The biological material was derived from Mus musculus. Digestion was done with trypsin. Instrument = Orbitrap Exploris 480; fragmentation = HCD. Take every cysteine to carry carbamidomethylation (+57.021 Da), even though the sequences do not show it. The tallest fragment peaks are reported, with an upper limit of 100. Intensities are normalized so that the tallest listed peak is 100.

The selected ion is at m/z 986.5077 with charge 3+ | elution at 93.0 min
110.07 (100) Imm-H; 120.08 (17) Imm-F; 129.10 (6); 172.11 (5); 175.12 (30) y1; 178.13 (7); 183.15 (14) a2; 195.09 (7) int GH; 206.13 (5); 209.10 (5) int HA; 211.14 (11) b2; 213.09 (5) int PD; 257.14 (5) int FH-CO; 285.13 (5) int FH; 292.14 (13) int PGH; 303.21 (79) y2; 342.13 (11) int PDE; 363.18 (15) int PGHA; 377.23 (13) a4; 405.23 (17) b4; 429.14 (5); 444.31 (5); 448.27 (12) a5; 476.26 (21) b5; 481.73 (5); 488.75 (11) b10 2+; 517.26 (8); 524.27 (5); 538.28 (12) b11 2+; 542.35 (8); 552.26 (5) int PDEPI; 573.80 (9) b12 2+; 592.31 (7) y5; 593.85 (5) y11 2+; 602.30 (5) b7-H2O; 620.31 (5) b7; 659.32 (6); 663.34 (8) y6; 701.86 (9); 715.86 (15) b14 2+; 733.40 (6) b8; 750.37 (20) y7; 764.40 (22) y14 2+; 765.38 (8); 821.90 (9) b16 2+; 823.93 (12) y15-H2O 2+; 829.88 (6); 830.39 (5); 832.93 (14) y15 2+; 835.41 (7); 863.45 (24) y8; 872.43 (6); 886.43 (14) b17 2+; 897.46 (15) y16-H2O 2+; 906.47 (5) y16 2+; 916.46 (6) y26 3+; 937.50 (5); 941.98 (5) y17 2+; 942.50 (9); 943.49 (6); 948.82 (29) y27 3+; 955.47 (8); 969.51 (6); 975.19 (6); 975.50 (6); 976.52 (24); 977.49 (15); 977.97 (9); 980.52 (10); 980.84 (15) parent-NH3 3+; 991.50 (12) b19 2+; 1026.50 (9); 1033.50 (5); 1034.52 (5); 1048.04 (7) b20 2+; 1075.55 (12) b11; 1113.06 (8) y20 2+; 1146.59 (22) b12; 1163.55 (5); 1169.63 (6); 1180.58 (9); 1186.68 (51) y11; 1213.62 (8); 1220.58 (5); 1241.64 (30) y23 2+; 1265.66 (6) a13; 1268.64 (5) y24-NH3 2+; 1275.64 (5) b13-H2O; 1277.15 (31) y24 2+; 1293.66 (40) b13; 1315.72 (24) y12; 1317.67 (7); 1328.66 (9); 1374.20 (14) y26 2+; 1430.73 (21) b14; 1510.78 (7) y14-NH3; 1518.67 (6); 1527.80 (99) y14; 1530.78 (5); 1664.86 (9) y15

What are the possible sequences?
LPGHAGSINEVAFHPDEPIILSASSDKR (prob. 0.99)